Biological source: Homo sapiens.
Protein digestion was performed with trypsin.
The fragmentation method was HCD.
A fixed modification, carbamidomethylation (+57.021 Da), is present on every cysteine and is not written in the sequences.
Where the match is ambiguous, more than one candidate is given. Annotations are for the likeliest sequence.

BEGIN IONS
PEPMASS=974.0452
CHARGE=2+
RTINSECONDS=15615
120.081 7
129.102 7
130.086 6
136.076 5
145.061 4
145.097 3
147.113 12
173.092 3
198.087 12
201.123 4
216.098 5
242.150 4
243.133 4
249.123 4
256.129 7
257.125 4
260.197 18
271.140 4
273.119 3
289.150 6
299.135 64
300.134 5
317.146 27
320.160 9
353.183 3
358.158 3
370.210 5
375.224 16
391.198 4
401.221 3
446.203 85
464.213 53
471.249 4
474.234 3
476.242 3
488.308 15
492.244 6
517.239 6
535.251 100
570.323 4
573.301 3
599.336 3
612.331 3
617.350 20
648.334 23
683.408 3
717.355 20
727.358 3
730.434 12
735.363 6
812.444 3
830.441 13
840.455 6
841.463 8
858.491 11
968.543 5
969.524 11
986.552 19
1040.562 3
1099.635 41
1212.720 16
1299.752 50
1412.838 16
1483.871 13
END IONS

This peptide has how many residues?
It contains 17 residues.

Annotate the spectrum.
120.081: F immonium
129.102: y1-H2O
130.086: y1-NH3
145.061: b1
145.097: AT-CO internal
147.113: y1
173.092: AT internal
198.087: b2-H2O
201.123: IS internal
216.098: b2
242.150: LQ internal
243.133: IE internal
249.123: TF internal
257.125: QQ internal
260.197: y2
289.150: a3
299.135: b3-H2O
317.146: b3
320.160: ATF internal
358.158: ELD internal
370.210: LQQ internal
375.224: y3
391.198: ATFA internal
446.203: b4-H2O
464.213: b4
488.308: y4
517.239: b5-H2O
535.251: b5
599.336: y5-H2O
617.350: y5
648.334: b6
717.355: b7-H2O
730.434: y6
735.363: b7
830.441: b8-H2O
841.463: y7-NH3
858.491: y7
968.543: y8-H2O
969.524: y8-NH3
986.552: y8
1099.635: y9
1212.720: y10
1299.752: y11
1412.838: y12
1483.871: y13

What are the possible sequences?
(+43.01)-TATFAISILQQIELDLK - near certain, 99%

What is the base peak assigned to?
The ion observed at m/z 535.251 is b5. It represents the first 5 residues (TATFA), charge 1+.